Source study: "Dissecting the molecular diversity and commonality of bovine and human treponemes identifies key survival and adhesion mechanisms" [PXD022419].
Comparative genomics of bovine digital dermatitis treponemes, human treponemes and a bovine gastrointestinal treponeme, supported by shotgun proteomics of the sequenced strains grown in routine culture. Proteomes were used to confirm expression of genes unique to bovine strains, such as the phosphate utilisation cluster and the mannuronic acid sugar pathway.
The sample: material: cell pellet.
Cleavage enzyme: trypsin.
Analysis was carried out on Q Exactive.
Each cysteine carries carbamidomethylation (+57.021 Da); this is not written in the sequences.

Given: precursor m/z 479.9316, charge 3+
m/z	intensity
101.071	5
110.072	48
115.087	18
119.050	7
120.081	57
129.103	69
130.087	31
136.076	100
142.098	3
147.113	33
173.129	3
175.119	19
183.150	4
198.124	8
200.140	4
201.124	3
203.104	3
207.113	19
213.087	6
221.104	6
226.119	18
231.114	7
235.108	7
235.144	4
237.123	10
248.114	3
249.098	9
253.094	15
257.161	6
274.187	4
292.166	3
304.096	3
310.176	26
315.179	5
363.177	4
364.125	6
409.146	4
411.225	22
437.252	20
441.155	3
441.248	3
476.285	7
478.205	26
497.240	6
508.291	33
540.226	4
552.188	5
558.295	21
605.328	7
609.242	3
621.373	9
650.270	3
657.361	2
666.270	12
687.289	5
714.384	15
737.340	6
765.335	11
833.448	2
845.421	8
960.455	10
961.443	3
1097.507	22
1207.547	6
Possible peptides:
* YAKIEPDIAYVR: secure
Formula: C67H104N16O19
Calculated mass: 1436.7664 Da
Mass error: +4.6 ppm
Bonds covered: 8 of 11
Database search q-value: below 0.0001
Precursor neutral mass: 1436.773 Da
Residues whose order the peaks leave open: Y1-A2, K3-I4, P6-D7
Fragment annotation: y1 at 175.119, y2 at 274.187, y3 at 437.252, y4 at 508.291, y5 at 621.373, y7 at 833.448, b2 at 235.108, b4 at 476.285, b5 at 605.328, y2-NH3 at 257.161, a2 at 207.113, imm. Y at 136.076
Further peaks fit a co-eluting peptide: LPQHDMGVFTYK/3 at m/z 479.24, with y1 at 147.113, y2 at 310.176, y3 at 411.225, y4 at 558.295, y5 at 657.361, y6 at 714.384, y7 at 845.421, y8 at 960.455, y9 at 1097.507